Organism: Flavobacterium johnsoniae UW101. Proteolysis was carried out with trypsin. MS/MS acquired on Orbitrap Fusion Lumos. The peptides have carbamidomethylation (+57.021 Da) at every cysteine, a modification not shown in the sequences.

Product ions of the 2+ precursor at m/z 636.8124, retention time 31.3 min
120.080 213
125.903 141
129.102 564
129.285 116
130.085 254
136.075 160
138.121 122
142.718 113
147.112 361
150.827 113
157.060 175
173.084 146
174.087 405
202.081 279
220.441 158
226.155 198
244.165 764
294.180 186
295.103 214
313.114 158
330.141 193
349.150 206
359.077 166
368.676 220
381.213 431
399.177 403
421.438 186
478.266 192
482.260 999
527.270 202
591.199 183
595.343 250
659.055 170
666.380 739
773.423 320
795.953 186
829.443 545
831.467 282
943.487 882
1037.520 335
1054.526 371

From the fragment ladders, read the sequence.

The precursor ion at m/z 636.8124 carries charge 2+, so its neutral mass is 1271.610 Da.

The y series goes from the C-terminus, and its starting value is water plus a proton (19.018):
y1 147.112: +128.094 = K
y2 294.180: +147.068 = F
y3 381.213: +87.033 = S
y4 482.260: +101.047 = T
y5 595.343: +113.083 = L/I
y6 666.380: +71.037 = A
y7 829.443: +163.063 = Y
y8 943.487: +114.044 = N
The gap from the last y ion to the whole peptide (MH+) is 329.13, which corresponds to a gap, not read here

From a start of one proton (1.007), the b ions read from the N-terminal end:
b2 202.081: +201.074 = possibly N + S (order not shown)
b3 330.141: +128.060 = Q

That gives {201.074}QNYALTSFK; these steps do not settle the rest. I and L are not distinguished.

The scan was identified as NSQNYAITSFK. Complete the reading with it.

201.074 = NS (calculated 201.075)
The peptide's calculated mass is 1271.615 Da.

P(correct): 99%
Peak assignments: 482.260 y4, 943.487 y8, 666.380 y6, 129.102 y1-H2O, 829.443 y7, 381.213 y3, 174.087 a2, 1054.526 y9-NH3, 147.112 y1, 202.081 b2, 130.085 y1-NH3, 595.343 y5, 120.080 immonium F, 349.150 int(NYA), 527.270 y9-H2O(2+), 330.141 b3, 294.180 y2, 136.075 immonium Y, 313.114 b3-NH3